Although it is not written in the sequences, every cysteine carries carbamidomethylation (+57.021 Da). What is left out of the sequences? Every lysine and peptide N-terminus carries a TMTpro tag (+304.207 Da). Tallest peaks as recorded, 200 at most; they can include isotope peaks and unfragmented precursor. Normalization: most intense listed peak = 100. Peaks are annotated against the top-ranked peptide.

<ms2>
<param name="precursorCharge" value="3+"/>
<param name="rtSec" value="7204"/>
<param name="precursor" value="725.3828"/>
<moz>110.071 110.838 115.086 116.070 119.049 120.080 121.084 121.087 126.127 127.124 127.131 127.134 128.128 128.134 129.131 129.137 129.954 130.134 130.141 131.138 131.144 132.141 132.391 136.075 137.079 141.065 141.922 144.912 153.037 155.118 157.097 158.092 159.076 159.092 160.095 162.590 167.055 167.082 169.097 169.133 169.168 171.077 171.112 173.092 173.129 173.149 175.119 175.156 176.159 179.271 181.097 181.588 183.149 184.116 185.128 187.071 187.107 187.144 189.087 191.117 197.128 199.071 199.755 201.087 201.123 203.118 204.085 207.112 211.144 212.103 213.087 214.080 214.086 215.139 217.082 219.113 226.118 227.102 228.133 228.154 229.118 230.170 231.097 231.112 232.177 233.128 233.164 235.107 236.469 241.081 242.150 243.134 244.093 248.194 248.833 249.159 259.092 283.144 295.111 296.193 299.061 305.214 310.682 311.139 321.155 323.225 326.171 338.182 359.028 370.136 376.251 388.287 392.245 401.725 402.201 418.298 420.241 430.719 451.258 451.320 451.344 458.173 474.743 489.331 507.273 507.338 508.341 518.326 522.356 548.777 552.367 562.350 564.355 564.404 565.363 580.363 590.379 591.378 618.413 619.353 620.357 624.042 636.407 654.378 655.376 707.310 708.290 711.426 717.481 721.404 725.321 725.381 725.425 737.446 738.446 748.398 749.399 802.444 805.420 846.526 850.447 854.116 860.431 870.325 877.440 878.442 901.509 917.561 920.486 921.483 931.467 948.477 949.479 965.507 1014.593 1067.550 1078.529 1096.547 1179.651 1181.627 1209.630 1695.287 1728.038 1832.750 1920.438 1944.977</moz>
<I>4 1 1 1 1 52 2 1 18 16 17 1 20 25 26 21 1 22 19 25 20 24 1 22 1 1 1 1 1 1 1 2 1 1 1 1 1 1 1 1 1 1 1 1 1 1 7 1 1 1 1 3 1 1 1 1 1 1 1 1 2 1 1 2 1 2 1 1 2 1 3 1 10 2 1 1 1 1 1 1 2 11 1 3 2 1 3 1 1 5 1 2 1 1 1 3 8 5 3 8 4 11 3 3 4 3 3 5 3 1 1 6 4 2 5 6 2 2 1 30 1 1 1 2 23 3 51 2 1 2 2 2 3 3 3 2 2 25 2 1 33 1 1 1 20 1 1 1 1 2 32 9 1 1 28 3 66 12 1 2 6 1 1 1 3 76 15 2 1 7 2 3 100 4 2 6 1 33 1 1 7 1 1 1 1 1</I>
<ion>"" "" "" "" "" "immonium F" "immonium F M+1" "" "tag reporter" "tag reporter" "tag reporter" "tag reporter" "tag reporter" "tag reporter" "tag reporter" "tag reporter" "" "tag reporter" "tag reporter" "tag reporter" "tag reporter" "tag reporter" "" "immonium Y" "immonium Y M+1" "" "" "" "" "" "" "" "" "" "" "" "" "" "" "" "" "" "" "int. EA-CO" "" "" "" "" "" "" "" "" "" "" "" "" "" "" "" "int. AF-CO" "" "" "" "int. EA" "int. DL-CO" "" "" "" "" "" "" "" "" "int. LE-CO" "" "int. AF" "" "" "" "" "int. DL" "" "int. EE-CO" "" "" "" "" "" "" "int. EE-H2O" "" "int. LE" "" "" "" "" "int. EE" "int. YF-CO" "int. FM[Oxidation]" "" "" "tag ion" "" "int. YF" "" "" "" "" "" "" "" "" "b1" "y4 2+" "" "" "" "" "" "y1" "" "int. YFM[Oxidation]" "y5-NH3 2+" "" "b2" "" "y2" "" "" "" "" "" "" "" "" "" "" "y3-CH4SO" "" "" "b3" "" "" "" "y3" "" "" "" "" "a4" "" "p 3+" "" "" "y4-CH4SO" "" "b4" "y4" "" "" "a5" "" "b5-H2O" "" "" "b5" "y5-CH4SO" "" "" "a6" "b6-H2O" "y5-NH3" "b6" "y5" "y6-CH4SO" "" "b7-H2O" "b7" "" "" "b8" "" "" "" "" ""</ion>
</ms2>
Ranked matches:
* SDLEEAFLYFM[Oxidation]GK: very high
Modified residues: oxidation on M11
Formula: C88[13C]14H154N16[15N]4O29S
Theoretical neutral mass: 2173.1262 Da
Intensity explained: 79%
Bonds covered: 12 of 12
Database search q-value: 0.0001
Source protein: ADP-dependent glucokinase (Adpgk, Q8VDL4)
Residues: 113-125
Species: Mus musculus

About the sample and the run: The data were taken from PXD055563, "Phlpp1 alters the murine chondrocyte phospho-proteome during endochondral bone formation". This one is from Mus musculus. Recorded for this sample: material: chondrocytes; extract: total protein (unenriched); fraction: 07. Protein cleavage by trypsin. Acquisition was done on Orbitrap Fusion Lumos.